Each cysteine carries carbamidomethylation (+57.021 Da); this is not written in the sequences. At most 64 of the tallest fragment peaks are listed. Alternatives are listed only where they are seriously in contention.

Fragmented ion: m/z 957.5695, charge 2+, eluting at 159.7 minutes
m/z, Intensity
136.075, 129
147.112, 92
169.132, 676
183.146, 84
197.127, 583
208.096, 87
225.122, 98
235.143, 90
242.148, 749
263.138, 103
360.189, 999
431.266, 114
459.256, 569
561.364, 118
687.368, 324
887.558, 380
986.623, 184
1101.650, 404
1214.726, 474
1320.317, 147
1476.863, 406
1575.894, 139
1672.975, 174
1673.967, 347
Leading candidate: IQPVYVIDVAAALTSLLK
Confidence: 0.90
Chemical formula: C90H152N20O25
Calculated monoisotopic mass: 1913.1238 Da
Mass error: +0.4 ppm
Intensity explained: 92%
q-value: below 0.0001
Ion assignments:
  136.075 Y immonium
  147.112 y1
  169.132 int. PV-CO
  197.127 int. PV
  225.122 b2-NH3
  235.143 int. VY-CO
  242.148 b2
  263.138 int. VY
  360.189 int. PVY
  459.256 int. PVYV
  561.364 y5
  687.368 int. PVYVID
  887.558 y9
  986.623 y10
  1101.650 y11
  1214.726 y12
  1476.863 y14
  1672.975 y16
  1673.967 y16 isotope

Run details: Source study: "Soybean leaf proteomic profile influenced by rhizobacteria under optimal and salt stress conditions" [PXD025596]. The origin of the sample is Glycine max. Conditions of this sample: material: leaf; setting: growth chamber, vermiculite; time: 28 days after planting. Protease used: trypsin. Spectra from Q Exactive HF.